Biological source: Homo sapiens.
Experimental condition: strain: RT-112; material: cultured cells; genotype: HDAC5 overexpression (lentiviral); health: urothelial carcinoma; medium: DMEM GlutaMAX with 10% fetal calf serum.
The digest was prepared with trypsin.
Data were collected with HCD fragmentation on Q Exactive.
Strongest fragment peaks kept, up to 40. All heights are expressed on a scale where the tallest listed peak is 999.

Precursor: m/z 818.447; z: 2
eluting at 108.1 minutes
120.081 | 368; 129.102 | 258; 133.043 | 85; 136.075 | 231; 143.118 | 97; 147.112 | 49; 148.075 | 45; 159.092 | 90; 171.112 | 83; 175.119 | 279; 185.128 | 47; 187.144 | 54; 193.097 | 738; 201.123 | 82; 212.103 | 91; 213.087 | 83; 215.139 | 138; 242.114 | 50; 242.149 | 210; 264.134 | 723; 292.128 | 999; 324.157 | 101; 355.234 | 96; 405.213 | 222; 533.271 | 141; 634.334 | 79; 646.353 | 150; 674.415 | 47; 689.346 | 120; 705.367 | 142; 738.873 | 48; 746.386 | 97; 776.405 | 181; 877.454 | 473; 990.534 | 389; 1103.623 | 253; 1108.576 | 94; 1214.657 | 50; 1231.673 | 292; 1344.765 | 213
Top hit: [Carbamidomethyl]-YAIQLITAASLVC[Carbamidomethyl]R (fair, 70%)
Observed mass: 1634.879 Da
Peak annotations:
120.081 | 368 <?>; 129.102 | 258 <?>; 133.043 | 85 <C(cam) immonium>; 136.075 | 231 <Y immonium>; 143.118 | 97 <?>; 147.112 | 49 <?>; 148.075 | 45 <?>; 159.092 | 90 <?>; 171.112 | 83 <?>; 175.119 | 279 <y1>; 185.128 | 47 <int. AI>; 187.144 | 54 <int. IT-CO>; 193.097 | 738 <a1>; 201.123 | 82 <int. SL>; 212.103 | 91 <?>; 213.087 | 83 <?>; 215.139 | 138 <int. IT>; 242.114 | 50 <?>; 242.149 | 210 <int. IQ>; 264.134 | 723 <a2>; 292.128 | 999 <b2>; 324.157 | 101 <?>; 355.234 | 96 <int. IQL>; 405.213 | 222 <b3>; 533.271 | 141 <b4>; 634.334 | 79 <y5>; 646.353 | 150 <b5>; 674.415 | 47 <?>; 689.346 | 120 <?>; 705.367 | 142 <y6>; 738.873 | 48 <?>; 746.386 | 97 <?>; 776.405 | 181 <y7>; 877.454 | 473 <y8>; 990.534 | 389 <y9>; 1103.623 | 253 <y10>; 1108.576 | 94 <?>; 1214.657 | 50 <y11-NH3>; 1231.673 | 292 <y11>; 1344.765 | 213 <y12>